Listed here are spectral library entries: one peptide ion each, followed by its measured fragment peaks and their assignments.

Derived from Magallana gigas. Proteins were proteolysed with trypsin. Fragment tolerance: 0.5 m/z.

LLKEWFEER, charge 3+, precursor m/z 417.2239
199.16 = 0.11 = a2
200.27 = 0.01
208.19 = 0.02
227.20 = 0.06 = b2
251.12 = 0.02
279.24 = 0.03
290.85 = 0.04 = y4^2+
304.37 = 0.05
305.28 = 0.01
321.96 = 0.02
335.91 = 0.03
386.70 = 0.01
395.49 = 0.17
396.27 = 0.01
399.42 = 0.02
400.51 = 0.02
408.01 = 0.01
409.39 = 0.09 = b6^2+
411.43 = 0.05 = p-H2O^3+
433.29 = 0.18 = y3
434.33 = 0.02 = y3 isotope
459.99 = 0.01
473.96 = 0.02 = b7^2+
484.24 = 0.01
503.51 = 0.04
504.40 = 0.01
512.45 = 1.00 = y7^2+
513.32 = 0.10
556.33 = 0.07
559.76 = 0.01
560.75 = 0.01
569.02 = 0.48 = y8^2+
569.82 = 0.07
580.38 = 0.03 = y4
581.27 = 0.02 = y4 isotope
591.31 = 0.01
670.39 = 0.02
671.44 = 0.01
895.45 = 0.02 = y6
Match confidence: high, 99%